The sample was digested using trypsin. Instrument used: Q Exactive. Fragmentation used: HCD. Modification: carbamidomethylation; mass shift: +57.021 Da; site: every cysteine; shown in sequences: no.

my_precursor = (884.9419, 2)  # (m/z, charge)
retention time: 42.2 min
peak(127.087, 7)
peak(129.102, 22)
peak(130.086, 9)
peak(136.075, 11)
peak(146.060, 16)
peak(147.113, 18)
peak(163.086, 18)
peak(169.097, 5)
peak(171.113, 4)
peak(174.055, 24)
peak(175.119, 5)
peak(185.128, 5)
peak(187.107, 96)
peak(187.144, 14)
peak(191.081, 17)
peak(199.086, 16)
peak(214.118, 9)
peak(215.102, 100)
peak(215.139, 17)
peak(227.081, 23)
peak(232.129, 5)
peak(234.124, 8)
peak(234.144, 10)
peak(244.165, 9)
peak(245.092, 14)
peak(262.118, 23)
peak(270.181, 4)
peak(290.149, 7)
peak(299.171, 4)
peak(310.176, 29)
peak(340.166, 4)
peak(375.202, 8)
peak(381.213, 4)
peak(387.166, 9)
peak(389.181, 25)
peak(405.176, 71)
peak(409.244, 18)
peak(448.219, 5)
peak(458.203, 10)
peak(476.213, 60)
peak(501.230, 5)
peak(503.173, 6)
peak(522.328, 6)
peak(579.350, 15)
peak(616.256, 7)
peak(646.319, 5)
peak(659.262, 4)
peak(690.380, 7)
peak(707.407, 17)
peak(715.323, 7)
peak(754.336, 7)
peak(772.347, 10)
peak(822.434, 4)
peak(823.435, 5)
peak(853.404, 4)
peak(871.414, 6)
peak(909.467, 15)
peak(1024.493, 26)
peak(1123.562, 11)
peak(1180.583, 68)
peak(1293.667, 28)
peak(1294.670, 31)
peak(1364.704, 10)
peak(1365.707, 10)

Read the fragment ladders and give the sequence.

The precursor ion (m/z 884.9419, charge 2+) has a neutral mass of 1767.869 Da.

y ions read from the C-terminal end; the starting point is water plus a proton (19.018):
y1 147.113: +128.095 = K
y2 310.176: +163.063 = Y
y3 409.244: +99.068 = V
y4 522.328: +113.084 = L/I
y5 579.350: +57.022 = G
y6 707.407: +128.057 = Q
y7 822.434: +115.027 = D
y8 909.467: +87.033 = S
y9 1024.493: +115.026 = D
y10 1123.562: +99.069 = V
y11 1180.583: +57.021 = G
y12 1293.667: +113.084 = L/I
y13 1364.704: +71.037 = A
Between the last y ion and the whole peptide (MH+): 404.17 = an unresolved gap

The b ladder begins at 1.007 (a proton) and is read from the N-terminus:
b2 215.102: +214.095 = perhaps D + V (order unknown)
b3 405.176: +190.074 = W(+3.99)
b4 476.213: +71.037 = A
b6 646.319: +170.106 = perhaps A + V, or G + L/I (order unknown)

Reading, N- to C-terminus: (214.095 Da)W(+3.99)ALGVDSDQGLVYK (unresolved stretches are given as masses). L is written for L/I.

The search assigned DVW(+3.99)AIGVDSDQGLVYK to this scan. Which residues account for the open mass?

214.095 Da is DV, whose residues add up to 214.095.
Whole peptide: calculated 1767.868 Da, measured 1767.869.

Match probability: 0.90
Annotation:
mz,ion
129.10,y1-H2O
130.09,y1-NH3
136.08,imm(Y)
147.11,y1
171.11,int. IG
185.13,int. AI
187.11,a2
215.10,b2
234.12,int. W(+3.99)A-CO
262.12,int. W(+3.99)A
270.18,int. IGV
290.15,int. VW(+3.99)
299.17,int. QGL
310.18,y2
375.20,int. W(+3.99)AI
387.17,b3-H2O
405.18,b3
409.24,y3
448.22,a4
458.20,b4-H2O
476.21,b4
522.33,y4
579.35,y5
646.32,b6
690.38,y6-NH3
707.41,y6
822.43,y7
909.47,y8
1024.49,y9
1123.56,y10
1180.58,y11
1293.67,y12
1294.67,y12 M+1
1364.70,y13
1365.71,y13 M+1